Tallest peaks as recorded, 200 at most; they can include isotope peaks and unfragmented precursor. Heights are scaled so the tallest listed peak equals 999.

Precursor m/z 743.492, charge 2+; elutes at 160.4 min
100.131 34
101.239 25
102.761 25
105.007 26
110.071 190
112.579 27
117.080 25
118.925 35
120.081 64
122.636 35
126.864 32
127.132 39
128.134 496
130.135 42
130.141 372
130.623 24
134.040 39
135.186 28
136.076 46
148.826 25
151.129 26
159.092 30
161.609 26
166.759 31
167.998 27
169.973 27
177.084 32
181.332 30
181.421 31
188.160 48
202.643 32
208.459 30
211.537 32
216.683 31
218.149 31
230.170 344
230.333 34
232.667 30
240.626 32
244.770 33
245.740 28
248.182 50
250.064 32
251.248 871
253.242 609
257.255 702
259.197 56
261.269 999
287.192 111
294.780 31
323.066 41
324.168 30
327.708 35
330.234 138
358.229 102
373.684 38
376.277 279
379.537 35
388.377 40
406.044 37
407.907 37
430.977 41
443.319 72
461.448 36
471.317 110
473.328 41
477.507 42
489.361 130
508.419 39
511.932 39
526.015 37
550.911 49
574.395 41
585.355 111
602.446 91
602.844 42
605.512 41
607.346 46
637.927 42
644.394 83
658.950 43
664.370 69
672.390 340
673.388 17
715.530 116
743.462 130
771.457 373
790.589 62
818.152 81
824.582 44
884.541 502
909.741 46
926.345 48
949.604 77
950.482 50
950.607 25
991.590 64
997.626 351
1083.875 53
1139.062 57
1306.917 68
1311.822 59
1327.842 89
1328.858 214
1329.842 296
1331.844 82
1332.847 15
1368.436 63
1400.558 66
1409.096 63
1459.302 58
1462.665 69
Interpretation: [TMT6plex]-GALNSVLLLK[TMT6plex], 0.99
Molecular formula: C63[13C]8H126N14[15N]2O17
Calculated mass: 1484.9696 Da
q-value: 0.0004
Protein's organism: Mytilus galloprovincialis
Measured neutral mass: 1484.969 Da
Assigned peaks: 376.277 -> y1 | 489.361 -> y2 | 602.446 -> y3 | 715.530 -> y4 | 287.192 -> b1 | 358.229 -> b2 | 471.317 -> b3 | 585.355 -> b4 | 672.390 -> b5 | 771.457 -> b6 | 884.541 -> b7 | 997.626 -> b8 | 259.197 -> a1 | 330.234 -> a2 | 443.319 -> a3 | 644.394 -> a5 | 743.462 -> a6 | 230.170 -> tag ion | 127.132 -> reporter | 128.134 -> reporter | 130.135 -> reporter | 130.141 -> reporter | 673.388 -> b5 isotope

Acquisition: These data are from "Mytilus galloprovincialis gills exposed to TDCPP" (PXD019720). Derived from Mytilus galloprovincialis. Digestion of the proteins employed trypsin. The instrument used was LTQ Orbitrap Elite.